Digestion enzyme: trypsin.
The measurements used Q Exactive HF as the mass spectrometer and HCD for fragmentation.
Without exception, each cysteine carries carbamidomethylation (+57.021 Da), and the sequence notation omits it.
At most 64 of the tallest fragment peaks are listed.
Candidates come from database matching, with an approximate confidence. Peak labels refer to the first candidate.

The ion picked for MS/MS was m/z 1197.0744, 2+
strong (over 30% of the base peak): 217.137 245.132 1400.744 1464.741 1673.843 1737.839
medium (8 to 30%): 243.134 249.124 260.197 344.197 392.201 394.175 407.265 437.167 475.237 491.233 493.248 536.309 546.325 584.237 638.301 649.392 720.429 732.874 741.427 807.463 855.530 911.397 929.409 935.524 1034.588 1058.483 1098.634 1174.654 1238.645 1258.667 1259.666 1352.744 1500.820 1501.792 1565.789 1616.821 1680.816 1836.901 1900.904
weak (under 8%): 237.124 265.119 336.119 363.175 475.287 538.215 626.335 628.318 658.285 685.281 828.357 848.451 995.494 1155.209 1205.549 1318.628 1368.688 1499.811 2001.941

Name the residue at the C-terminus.
The residue is lysine (K).

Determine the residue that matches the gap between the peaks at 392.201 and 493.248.
Subtraction gives 101.047, which matches the residue mass of threonine (T) (101.048).

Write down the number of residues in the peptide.
The peptide has 21 residues.

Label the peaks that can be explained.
[(260.20, "y2"), (407.27, "y3"), (536.31, "y4"), (649.39, "y5"), (720.43, "y6"), (807.46, "y7"), (935.52, "y8"), (1034.59, "y9"), (1238.65, "y11"), (1464.74, "y13"), (732.87, "y13 2+"), (1565.79, "y14"), (1680.82, "y15"), (1737.84, "y16"), (1900.90, "y17"), (2001.94, "y18"), (245.13, "b2"), (392.20, "b3"), (493.25, "b4"), (828.36, "b7"), (929.41, "b8"), (1174.65, "y11-CH4SO"), (1400.74, "y13-CH4SO"), (1501.79, "y14-CH4SO"), (1616.82, "y15-CH4SO"), (1673.84, "y16-CH4SO"), (1836.90, "y17-CH4SO"), (475.24, "b4-H2O"), (638.30, "b5-H2O"), (911.40, "b8-H2O"), (217.14, "a2"), (237.12, "internal-TY-CO"), (243.13, "internal-LE"), (249.12, "internal-FT"), (265.12, "internal-TY"), (336.12, "internal-YGD"), (437.17, "internal-TYGD"), (658.29, "internal-PEGM(+15.99)VQ")]

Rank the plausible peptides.
MLFTYGDTPEGM(+15.99)VQSALEFIK
Chance of being right: 99%
Other possibilities: nothing close

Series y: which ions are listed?
y2, y3, y4, y5, y6, y7, y8, y9, y11, y13, y14, y15, y16, y17 and y18.

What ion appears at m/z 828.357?
m/z 828.357 corresponds to b7, i.e. the first 7 residues (MLFTYGD), charge 1+.